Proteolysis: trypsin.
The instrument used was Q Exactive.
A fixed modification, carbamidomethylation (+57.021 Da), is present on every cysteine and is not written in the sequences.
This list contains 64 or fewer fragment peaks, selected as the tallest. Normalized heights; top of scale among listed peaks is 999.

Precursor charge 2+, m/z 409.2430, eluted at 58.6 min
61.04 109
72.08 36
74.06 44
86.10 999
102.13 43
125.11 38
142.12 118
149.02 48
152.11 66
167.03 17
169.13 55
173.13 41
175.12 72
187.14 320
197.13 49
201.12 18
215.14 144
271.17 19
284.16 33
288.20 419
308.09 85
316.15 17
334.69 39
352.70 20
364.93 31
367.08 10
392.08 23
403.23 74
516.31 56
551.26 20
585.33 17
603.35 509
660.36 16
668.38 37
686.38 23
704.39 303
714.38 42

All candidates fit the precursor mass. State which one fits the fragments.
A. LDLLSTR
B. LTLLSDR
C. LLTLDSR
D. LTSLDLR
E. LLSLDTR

Best fit: D
Matched ions (b and y): 3 for A, 5 for B, 3 for C, 8 for D and 3 for E.

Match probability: 0.99
Ion assignments:
ion	m/z
Imm-T	74.06
Imm-L/I	86.10
int(SL-CO)	173.13
y1	175.12
a2	187.14
b2-H2O	197.13
int(SL)	201.12
b2	215.14
y2-NH3	271.17
b3-H2O	284.16
y2	288.20
int(SLD)	316.15
y6++	352.70
y3	403.23
y4	516.31
y5-H2O	585.33
y5	603.35
y6-H2O	686.38
y6	704.39